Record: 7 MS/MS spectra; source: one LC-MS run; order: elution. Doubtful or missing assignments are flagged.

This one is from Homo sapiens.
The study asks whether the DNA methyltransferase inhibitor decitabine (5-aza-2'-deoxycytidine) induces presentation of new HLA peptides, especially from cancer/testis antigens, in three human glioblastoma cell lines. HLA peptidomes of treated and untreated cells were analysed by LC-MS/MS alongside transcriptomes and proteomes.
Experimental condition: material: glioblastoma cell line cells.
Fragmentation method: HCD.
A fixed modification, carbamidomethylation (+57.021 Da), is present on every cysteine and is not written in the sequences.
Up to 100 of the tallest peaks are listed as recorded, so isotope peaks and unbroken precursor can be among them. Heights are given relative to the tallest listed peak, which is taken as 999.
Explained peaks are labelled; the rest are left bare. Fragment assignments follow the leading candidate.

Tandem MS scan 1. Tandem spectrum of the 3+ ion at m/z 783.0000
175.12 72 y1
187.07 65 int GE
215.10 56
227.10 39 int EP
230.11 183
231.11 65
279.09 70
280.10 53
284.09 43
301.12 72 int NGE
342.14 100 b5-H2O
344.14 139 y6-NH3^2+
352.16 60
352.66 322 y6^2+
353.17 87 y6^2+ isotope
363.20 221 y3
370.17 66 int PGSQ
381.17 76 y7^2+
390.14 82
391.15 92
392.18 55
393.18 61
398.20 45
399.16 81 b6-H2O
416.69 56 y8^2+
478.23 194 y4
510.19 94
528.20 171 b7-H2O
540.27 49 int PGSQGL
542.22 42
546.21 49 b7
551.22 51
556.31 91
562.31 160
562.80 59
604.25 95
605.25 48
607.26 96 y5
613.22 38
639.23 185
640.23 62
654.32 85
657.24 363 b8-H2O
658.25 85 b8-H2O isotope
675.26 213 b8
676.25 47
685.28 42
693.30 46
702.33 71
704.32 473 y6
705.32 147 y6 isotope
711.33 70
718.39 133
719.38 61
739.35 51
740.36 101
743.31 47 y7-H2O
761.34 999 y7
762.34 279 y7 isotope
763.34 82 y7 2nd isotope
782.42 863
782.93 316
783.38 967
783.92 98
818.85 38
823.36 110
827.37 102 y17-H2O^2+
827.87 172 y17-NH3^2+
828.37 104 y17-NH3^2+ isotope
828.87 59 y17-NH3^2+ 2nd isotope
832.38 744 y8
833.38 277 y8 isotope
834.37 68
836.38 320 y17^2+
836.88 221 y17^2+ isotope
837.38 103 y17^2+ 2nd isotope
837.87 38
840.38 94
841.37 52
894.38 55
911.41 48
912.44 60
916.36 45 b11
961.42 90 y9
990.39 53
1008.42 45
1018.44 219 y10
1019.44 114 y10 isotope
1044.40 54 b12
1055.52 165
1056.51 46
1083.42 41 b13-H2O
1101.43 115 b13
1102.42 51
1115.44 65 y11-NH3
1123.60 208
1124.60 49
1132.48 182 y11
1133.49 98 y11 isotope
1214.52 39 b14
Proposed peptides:
1. SGGGTGEEPGSQGLNGEAGPEDSTR selected as M+1 (confidence 0.90)
Calculated mass: 2345.0004 Da | Order taken from the database: S1-E7, P9-S11, S23-T24

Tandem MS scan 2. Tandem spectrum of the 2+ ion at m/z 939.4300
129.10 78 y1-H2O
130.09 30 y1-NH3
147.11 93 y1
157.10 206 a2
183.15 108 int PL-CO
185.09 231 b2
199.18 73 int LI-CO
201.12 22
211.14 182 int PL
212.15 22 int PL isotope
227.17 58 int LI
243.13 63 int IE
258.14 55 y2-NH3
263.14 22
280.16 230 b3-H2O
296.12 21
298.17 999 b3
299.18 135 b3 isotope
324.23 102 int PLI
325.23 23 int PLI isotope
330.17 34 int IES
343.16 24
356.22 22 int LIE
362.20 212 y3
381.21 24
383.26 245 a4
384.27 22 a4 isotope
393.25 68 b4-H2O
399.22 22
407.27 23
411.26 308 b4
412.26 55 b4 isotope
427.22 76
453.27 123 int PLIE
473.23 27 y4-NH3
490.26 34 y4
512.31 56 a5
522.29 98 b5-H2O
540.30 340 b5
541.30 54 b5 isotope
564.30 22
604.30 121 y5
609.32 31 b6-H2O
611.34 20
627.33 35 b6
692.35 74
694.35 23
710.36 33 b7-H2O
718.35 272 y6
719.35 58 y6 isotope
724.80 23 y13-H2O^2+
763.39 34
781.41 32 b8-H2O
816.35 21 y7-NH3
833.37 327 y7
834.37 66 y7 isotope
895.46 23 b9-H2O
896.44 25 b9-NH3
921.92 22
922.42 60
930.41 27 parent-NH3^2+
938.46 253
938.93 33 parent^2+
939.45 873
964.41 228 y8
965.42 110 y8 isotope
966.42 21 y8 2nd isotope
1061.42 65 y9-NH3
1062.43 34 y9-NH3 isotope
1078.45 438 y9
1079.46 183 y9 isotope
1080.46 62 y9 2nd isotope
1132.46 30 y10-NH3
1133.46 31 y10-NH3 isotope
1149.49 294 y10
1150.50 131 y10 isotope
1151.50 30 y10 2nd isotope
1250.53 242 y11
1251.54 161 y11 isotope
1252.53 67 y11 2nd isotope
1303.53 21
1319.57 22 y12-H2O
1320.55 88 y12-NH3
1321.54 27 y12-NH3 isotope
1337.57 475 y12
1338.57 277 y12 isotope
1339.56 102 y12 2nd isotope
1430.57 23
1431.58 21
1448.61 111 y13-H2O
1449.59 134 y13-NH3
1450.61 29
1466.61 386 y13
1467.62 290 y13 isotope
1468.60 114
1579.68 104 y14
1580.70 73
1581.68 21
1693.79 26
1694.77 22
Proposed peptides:
1. SPLIESTANMDNNQSQK selected as M+1 (confidence 0.90)
Calculated mass: 1875.8633 Da | Order taken from the database: S1-P2, S15-Q16

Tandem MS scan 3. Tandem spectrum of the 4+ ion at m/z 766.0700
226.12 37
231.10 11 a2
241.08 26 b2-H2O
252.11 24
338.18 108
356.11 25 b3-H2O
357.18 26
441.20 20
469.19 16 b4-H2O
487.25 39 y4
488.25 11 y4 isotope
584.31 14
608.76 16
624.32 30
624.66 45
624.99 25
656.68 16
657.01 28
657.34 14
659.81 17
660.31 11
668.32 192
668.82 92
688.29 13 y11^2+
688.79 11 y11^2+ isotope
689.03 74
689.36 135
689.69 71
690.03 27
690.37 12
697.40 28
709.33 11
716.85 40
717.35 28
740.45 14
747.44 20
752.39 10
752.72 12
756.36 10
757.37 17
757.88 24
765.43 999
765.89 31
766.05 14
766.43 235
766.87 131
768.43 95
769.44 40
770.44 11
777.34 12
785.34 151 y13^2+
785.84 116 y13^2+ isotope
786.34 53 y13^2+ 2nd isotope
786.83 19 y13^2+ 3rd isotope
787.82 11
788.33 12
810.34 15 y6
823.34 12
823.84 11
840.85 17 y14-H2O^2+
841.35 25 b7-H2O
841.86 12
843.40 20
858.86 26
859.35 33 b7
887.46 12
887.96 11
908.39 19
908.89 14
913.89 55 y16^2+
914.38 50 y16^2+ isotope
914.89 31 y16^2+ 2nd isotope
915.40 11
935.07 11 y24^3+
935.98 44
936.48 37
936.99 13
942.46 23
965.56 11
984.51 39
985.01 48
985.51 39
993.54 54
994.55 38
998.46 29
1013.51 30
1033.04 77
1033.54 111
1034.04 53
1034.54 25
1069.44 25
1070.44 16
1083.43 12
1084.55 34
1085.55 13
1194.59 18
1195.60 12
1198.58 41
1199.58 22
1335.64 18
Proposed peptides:
1. EEDLEDKN(deam)NFGAEPPHQNGECYPNEK (confidence 0.40)
2. EEDLEDKNN(deam)FGAEPPHQNGECYPNEK (confidence 0.40)
3. EEDLEDKNNFGAEPPHQNGECYPNEK selected as M+1 (confidence 0.10)

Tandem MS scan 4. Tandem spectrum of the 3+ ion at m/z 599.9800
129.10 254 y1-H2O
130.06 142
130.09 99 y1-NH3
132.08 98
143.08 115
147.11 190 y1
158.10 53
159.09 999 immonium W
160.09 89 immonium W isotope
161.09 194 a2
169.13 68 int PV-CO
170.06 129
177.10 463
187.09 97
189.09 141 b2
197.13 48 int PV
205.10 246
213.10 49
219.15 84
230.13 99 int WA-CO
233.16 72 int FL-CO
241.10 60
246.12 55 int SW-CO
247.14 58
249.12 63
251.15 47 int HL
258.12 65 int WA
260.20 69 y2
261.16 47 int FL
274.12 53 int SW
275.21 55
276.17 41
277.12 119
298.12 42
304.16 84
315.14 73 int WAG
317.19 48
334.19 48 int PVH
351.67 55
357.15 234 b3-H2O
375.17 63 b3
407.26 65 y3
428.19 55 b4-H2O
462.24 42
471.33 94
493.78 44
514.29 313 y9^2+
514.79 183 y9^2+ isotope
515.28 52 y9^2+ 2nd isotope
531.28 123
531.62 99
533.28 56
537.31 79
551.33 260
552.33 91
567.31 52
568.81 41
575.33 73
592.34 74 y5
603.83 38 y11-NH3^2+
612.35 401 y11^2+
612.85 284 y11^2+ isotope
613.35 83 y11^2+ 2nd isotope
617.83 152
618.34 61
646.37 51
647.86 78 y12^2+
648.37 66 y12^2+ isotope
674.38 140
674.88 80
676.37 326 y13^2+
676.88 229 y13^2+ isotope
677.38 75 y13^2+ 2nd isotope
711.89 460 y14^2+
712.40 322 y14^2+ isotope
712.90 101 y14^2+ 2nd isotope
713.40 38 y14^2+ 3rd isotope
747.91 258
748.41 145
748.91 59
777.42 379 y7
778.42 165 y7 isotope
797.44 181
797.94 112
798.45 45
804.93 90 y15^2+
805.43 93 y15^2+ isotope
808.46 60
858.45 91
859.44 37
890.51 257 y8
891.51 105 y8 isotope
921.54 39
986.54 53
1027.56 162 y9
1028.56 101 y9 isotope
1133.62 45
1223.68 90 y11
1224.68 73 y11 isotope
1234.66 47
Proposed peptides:
1. TSWAGAPVHLGQGQFLK selected as M+1 (confidence 0.90)
Calculated mass: 1795.9370 Da | Order taken from the database: T1-S2, P7-V8, G11-Q12, G13-Q14
Apparently also in the isolation window: GFVFITFKEEEPVKK, 3+, precursor 600.00. Ions: 205.10 = b2, 275.21 = y2, 304.16 = b3, 471.33 = y4, 858.45 = y7, 986.54 = y8, 1133.62 = y9, 1234.66 = y10

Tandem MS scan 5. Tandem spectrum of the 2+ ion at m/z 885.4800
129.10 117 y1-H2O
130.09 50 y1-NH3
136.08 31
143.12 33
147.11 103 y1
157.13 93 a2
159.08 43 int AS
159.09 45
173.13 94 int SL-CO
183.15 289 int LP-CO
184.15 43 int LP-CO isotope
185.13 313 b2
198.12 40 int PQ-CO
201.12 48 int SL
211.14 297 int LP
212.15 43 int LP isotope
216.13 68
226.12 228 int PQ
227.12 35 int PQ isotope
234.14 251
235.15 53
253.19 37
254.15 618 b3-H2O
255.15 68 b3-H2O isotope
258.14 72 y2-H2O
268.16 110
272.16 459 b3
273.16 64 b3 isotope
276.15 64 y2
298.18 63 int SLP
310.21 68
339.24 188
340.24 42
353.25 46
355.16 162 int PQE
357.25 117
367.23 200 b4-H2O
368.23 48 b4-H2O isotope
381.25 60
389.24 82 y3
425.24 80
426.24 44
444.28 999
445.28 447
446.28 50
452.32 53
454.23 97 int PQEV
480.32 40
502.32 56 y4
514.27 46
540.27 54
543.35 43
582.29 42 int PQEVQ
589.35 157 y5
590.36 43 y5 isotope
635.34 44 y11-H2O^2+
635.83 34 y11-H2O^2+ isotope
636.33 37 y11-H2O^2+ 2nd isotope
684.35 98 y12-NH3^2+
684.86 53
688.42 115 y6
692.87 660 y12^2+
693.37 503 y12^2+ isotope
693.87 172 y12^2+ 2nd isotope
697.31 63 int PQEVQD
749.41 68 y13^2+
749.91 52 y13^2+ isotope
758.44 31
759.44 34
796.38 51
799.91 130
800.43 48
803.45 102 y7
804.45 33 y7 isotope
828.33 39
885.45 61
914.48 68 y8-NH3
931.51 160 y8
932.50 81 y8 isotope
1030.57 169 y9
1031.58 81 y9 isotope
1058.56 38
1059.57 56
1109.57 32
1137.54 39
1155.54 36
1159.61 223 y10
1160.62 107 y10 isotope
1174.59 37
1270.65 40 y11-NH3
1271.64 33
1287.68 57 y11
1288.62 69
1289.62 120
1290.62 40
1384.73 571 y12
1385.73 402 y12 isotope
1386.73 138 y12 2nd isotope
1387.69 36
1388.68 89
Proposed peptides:
1. IASLPQEVQDVSLLEK selected as M+1 (confidence 0.90)
Calculated mass: 1767.9618 Da | Order taken from the database: I1-A2

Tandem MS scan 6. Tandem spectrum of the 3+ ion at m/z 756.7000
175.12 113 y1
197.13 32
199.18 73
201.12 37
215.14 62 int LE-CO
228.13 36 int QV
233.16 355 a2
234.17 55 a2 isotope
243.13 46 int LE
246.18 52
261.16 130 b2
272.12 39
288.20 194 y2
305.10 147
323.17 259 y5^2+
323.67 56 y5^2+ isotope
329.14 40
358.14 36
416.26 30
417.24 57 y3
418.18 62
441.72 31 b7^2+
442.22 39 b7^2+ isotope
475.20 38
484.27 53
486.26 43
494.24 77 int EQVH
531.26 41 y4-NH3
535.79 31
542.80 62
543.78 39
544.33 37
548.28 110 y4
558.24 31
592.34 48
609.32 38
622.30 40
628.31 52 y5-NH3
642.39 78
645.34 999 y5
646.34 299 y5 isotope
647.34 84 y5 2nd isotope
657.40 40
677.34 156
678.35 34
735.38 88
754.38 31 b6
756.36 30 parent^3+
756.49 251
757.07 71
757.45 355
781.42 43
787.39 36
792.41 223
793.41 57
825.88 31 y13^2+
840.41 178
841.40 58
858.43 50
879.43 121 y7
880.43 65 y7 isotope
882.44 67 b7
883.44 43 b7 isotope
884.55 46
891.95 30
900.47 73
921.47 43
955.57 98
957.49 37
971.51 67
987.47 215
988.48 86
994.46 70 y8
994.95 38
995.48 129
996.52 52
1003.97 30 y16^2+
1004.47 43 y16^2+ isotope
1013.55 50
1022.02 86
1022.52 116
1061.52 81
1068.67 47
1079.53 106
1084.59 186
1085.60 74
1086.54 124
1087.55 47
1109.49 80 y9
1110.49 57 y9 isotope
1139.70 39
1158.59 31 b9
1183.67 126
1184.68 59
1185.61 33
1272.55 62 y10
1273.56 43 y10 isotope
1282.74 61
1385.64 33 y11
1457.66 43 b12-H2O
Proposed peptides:
1. FLEQVHQLYDDSFPMEIR selected as M+1 (confidence 0.90)
Calculated mass: 2266.0729 Da | Order taken from the database: F1-L2, E3-V5, S12-F13

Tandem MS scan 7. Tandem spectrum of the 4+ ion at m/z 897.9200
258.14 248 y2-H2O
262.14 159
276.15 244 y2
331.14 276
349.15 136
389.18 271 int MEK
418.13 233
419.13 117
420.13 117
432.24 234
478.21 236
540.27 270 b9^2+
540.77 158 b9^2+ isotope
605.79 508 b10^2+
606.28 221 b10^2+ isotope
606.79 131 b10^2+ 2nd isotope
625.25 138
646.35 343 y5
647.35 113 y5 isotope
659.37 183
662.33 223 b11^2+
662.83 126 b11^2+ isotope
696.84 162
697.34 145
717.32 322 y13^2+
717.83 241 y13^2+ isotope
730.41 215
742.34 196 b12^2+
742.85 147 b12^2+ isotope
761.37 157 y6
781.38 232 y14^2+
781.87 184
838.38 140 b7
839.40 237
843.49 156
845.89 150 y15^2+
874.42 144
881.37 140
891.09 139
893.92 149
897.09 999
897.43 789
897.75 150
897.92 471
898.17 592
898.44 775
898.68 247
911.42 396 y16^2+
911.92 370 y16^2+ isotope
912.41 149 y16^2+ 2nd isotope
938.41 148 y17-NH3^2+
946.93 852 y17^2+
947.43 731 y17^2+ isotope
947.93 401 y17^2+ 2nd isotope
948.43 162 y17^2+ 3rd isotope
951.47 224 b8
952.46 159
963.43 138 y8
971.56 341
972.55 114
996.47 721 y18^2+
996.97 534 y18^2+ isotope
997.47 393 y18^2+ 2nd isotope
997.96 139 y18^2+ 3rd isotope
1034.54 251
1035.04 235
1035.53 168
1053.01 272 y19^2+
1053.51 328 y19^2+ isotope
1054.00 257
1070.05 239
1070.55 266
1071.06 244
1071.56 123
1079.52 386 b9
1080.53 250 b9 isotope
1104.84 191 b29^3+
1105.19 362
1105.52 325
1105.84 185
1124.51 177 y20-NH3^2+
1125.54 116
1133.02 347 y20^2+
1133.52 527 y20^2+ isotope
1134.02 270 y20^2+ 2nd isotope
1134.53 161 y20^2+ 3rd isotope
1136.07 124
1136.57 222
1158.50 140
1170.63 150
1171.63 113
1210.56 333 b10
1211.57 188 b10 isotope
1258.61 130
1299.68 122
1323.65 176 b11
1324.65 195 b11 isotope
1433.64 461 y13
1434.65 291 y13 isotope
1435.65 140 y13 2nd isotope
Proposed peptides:
1. DVMQNHLLQMLCLVAMEKPASTNSDDVRDEK selected as M+1 (confidence 0.90)
Calculated mass: 3586.6888 Da | Order taken from the database: D1-L7, P19-N23, S24-D25, V27-D29, E30-K31